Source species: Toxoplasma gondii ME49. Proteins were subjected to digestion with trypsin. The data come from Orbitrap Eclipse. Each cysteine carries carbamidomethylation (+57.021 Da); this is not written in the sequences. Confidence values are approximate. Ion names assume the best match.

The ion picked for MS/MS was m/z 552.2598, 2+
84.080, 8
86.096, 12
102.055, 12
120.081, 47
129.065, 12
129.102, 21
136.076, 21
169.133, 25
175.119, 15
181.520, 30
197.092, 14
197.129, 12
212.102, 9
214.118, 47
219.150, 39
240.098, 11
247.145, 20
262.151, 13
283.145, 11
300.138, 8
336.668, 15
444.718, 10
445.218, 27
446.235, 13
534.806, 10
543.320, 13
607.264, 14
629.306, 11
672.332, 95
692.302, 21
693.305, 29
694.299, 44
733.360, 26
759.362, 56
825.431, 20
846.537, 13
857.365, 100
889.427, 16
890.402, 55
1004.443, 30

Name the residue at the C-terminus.
Arginine (R).

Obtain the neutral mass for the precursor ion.
1102.505 Da, where the mass equals 2 times (m/z − 1.00728).

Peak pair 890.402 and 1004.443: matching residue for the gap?
That is a gap of 114.041, so it matches asparagine (N) (residue mass 114.043).

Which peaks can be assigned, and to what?
Imm-E = 102.055, y1+ = 175.119, b2-NH3+ = 197.092, b2+ = 214.118, y6++ = 336.668, y4+ = 446.235, y6+ = 672.332, y7+ = 759.362, y8+ = 890.402, y9+ = 1004.443

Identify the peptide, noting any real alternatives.
VNMSPEAAER (confidence 99%)